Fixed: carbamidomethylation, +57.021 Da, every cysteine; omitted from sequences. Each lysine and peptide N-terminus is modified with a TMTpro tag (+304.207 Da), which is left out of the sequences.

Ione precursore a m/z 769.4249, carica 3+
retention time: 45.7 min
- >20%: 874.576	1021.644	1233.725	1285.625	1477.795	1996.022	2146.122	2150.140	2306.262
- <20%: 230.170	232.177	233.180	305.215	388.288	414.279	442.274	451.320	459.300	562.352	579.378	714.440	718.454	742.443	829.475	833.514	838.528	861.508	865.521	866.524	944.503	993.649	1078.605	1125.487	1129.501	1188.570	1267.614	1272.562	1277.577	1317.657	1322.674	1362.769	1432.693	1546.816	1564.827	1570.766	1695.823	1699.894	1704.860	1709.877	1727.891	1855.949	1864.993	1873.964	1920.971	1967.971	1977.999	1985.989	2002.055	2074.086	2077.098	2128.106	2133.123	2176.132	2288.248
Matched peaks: cleaved tag = 305.215 | a1 = 414.279 | b1 = 442.274 | y1 = 451.320 | y2-NH3 = 562.352 | y2 = 579.378 | y3 = 742.443 | y4 = 829.475 | b2 = 874.576 | y5 = 944.503 | a3 = 993.649 | b3 = 1021.644 | y7 = 1188.570 | b5 = 1233.725 | y8-H2O = 1267.614 | y8 = 1285.625 | b6 = 1362.769 | y9 = 1432.693 | b7 = 1477.795 | b8-H2O = 1546.816 | b8 = 1564.827 | a9 = 1699.894 | b9-H2O = 1709.877 | b9 = 1727.891 | b10 = 1855.949 | y10 = 1864.993 | precursor = 2306.262
Best hit: HKFPDEDSYQK [99%]
Chemical formula: C86[13C]21H163N19[15N]6O30
Monoisotopic mass: 2305.2524 Da
Error: +0.2 ppm
Explained intensity: 47%
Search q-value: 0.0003
Protein: Phosphofurin acidic cluster sorting protein 1 (Pacs1, O88588)
Location: 732-742
Residues whose order the peaks leave open: none

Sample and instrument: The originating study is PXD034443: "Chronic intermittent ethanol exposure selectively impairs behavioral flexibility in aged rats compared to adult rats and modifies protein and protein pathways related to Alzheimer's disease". The sample is from Rattus norvegicus. The protease used was trypsin. Data acquired on Q Exactive HF.